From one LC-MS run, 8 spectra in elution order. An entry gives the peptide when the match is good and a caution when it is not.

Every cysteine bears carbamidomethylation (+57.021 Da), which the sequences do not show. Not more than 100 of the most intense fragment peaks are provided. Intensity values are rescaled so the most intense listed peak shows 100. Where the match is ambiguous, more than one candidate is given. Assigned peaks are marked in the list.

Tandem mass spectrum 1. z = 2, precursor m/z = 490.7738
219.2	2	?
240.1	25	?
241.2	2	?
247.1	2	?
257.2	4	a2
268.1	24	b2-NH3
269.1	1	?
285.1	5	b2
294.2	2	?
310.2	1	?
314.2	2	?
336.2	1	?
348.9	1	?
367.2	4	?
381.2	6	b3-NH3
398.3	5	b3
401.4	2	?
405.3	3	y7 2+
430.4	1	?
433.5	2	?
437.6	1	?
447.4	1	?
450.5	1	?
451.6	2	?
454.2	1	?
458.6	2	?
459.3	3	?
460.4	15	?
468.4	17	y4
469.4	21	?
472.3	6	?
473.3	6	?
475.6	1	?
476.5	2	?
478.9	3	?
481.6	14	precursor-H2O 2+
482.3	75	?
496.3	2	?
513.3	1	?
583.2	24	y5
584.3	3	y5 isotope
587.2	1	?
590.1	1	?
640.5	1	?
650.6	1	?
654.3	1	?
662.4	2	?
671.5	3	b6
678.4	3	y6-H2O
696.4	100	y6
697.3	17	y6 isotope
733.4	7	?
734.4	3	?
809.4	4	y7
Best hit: (carb)-KLLDGTYK
Probability: 0.45
Lower-ranked matches: K(carb)LLDGTYK (0.45)

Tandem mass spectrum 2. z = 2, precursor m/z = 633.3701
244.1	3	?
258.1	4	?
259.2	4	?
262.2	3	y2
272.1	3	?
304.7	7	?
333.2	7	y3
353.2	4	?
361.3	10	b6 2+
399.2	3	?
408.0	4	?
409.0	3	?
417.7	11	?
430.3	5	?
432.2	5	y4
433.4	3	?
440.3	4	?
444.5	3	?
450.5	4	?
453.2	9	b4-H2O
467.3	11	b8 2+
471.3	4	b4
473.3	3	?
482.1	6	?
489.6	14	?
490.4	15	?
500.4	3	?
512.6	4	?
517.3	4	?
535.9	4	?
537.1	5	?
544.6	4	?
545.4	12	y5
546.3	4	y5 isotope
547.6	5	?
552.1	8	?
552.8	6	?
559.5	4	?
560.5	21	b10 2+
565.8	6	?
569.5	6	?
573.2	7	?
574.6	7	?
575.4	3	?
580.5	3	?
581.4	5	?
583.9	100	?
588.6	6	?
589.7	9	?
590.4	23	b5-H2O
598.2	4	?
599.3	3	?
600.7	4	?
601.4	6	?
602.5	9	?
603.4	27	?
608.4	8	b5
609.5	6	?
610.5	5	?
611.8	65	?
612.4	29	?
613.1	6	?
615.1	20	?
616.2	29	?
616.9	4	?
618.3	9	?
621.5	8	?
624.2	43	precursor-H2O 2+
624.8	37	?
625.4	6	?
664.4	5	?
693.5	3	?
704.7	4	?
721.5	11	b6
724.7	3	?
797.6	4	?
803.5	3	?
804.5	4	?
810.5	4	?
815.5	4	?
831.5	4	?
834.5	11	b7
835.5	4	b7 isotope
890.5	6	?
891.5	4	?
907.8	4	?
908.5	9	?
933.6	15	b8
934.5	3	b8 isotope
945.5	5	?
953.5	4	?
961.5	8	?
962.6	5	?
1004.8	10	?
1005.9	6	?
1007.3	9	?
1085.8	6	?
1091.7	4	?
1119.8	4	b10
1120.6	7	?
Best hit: (carb)-IRASHILVADK
Probability: 0.25
Lower-ranked matches: something unlisted (0.75)

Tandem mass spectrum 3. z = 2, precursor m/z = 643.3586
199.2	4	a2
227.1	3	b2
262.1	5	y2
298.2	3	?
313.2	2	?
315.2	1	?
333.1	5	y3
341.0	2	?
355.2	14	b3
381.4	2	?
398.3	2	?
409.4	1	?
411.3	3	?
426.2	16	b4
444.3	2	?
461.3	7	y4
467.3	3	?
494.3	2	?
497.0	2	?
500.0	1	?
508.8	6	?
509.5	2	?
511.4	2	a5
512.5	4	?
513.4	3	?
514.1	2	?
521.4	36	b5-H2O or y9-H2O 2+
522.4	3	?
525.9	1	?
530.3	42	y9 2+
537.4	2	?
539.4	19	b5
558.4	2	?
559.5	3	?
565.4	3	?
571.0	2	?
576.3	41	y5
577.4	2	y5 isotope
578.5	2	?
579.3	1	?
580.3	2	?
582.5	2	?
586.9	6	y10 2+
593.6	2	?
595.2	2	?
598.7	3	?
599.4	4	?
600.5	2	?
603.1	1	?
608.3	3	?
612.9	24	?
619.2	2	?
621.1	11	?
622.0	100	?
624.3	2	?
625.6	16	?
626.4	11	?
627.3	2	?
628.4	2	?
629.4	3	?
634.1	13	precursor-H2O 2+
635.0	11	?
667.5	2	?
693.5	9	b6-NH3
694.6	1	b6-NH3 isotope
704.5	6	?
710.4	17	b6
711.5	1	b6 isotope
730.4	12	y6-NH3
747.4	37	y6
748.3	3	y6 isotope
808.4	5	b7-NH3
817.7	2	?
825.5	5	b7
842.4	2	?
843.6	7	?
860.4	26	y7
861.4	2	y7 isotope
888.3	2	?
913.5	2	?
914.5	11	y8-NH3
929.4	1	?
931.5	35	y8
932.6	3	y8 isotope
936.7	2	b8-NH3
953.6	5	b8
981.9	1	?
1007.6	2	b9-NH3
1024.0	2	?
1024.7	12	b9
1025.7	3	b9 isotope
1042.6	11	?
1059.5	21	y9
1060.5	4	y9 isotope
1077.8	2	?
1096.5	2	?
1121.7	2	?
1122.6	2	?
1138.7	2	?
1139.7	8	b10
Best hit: IIQALK(carb)DQADK
Probability: 0.90

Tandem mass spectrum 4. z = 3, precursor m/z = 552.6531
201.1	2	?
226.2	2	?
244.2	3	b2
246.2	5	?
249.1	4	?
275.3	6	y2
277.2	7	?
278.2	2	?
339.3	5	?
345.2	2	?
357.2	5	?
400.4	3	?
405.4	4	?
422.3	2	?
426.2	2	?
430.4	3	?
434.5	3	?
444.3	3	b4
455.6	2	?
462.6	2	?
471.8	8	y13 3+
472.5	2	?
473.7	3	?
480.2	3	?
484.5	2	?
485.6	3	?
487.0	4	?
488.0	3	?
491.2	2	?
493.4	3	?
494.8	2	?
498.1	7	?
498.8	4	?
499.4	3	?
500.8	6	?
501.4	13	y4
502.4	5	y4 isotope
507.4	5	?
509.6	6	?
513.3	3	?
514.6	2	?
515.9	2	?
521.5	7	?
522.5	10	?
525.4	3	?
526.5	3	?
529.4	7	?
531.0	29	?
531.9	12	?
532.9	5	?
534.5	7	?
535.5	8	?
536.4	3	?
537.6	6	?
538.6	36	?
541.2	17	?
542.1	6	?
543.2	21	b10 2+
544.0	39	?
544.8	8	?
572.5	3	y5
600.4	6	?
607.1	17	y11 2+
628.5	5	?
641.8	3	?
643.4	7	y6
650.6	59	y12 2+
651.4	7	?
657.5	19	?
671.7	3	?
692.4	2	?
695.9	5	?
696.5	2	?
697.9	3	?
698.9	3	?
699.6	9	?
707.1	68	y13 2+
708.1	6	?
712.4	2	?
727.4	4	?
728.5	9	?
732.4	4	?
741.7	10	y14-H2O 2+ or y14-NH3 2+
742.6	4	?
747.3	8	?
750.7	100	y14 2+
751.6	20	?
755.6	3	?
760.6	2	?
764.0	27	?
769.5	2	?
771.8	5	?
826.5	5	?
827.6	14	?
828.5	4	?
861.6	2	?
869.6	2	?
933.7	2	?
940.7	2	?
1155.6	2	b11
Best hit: (carb)-ISLSIRATQAAPEKK
Probability: 0.85
Lower-ranked matches: something unlisted (0.15)

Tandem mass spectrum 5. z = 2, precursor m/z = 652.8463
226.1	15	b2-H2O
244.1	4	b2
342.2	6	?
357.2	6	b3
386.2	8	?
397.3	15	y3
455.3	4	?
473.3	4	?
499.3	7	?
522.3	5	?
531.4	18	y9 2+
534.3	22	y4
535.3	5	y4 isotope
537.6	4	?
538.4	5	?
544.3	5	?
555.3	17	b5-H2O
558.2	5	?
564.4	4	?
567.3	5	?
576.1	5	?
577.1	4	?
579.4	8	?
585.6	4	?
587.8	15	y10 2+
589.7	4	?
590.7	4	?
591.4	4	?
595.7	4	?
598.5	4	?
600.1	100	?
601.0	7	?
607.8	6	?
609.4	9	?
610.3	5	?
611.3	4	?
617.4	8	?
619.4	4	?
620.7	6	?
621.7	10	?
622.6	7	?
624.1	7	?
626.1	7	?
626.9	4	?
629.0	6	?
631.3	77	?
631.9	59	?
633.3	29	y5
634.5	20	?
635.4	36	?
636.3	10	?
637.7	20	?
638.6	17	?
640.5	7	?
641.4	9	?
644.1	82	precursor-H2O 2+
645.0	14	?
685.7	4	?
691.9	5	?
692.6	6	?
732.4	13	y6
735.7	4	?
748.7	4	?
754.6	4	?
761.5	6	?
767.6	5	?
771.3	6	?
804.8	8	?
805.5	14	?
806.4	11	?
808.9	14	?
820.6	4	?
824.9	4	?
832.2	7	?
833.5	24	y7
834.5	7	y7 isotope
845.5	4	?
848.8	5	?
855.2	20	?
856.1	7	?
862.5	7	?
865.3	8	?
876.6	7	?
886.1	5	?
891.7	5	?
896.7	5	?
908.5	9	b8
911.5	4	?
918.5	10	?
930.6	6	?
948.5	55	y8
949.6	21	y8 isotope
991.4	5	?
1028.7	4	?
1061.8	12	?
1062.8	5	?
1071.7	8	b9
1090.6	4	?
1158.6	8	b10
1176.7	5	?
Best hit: (carb)-SLIDTVVHYSK
Probability: 0.30
Lower-ranked matches: something unlisted (0.70)

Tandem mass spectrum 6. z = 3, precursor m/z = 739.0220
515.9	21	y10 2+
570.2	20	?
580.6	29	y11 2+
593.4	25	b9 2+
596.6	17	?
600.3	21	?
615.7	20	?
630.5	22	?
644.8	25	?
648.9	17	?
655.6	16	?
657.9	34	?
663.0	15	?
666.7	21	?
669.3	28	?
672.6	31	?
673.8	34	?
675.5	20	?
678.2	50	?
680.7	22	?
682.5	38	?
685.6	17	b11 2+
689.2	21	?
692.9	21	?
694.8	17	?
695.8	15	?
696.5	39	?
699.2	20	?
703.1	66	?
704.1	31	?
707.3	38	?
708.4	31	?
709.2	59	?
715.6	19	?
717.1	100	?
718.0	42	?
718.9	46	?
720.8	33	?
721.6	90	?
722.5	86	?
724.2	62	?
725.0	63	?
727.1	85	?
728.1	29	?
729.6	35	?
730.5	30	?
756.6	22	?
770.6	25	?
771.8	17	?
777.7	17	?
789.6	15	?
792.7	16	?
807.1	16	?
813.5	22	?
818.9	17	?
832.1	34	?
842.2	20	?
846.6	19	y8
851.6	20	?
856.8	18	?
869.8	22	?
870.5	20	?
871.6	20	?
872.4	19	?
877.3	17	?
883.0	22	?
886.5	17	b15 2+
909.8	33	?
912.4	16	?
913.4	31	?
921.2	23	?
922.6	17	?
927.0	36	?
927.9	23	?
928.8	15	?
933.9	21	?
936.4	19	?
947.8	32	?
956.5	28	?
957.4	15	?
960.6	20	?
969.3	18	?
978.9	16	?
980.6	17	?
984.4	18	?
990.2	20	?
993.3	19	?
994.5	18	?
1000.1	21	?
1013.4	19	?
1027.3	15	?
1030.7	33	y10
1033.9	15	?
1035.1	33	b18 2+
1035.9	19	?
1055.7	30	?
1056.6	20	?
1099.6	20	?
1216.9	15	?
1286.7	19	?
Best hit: (carb)-MREYFTGQEPSSPSMALLK
Probability: 0.25
Lower-ranked matches: something unlisted (0.75)

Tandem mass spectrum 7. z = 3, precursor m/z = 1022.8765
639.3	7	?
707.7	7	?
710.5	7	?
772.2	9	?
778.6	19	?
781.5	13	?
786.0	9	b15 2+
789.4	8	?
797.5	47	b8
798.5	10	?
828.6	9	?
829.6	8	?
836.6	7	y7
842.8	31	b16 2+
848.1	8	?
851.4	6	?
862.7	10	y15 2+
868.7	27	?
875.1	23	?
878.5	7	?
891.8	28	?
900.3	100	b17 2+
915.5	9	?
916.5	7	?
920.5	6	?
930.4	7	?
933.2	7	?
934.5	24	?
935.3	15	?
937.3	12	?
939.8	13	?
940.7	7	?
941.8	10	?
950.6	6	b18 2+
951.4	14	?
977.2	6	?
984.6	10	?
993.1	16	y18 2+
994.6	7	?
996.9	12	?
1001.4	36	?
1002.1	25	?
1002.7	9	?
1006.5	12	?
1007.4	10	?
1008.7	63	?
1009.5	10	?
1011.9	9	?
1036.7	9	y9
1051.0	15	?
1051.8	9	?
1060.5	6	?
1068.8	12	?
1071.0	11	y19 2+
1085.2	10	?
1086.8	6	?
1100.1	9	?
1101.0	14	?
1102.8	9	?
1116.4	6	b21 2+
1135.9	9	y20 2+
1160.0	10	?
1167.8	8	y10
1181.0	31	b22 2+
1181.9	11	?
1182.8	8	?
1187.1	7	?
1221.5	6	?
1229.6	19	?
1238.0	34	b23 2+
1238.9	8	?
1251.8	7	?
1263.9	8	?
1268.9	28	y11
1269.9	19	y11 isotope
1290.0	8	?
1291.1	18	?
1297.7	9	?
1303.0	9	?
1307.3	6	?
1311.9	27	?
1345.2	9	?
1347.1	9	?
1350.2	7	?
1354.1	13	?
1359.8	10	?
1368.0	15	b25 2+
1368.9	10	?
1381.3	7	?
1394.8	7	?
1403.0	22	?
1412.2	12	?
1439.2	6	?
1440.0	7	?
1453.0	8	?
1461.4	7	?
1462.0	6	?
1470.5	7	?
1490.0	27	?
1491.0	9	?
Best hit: (carb)-GIRTGVVAERFGGQVLDTMSIENFISVK
Probability: 0.65
Lower-ranked matches: something unlisted (0.35)

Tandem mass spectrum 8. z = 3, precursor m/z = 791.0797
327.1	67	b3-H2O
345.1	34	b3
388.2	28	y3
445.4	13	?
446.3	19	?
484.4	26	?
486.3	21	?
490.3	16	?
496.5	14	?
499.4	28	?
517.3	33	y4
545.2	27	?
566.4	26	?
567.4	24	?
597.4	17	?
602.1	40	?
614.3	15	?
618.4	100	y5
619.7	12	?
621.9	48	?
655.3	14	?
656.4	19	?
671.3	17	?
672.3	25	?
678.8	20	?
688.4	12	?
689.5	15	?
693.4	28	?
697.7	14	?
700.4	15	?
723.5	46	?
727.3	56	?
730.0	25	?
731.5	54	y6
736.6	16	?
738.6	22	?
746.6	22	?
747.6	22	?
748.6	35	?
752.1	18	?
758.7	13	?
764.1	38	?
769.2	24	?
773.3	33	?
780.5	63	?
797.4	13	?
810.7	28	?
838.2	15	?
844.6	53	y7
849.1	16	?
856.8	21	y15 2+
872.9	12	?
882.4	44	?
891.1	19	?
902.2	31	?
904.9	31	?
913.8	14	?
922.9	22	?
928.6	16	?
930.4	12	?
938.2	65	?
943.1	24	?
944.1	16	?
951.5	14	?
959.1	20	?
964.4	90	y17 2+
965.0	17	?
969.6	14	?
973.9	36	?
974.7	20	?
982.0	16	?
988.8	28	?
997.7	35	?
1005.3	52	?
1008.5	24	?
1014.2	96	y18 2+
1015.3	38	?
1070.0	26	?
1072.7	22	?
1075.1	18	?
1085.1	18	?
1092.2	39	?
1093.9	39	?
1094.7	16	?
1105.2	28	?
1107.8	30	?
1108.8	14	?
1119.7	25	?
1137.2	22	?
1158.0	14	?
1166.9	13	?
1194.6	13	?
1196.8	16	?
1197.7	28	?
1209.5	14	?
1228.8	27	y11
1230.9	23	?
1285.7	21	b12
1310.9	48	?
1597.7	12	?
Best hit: (carb)-DGEVTDEILQAALEIITEQLK
Probability: 0.85
Lower-ranked matches: something unlisted (0.15)

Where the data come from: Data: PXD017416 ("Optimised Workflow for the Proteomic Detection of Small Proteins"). Sample species: Bacillus subtilis subsp. subtilis str. 168. Conditions of this sample: strain: 168 trp+; material: cells; extract: Lys-C digest; method: LTQ Orbitrap Elite, CID. Which fragmentation method? CID. Fragment masses are of low resolution, good to about 0.5 m/z.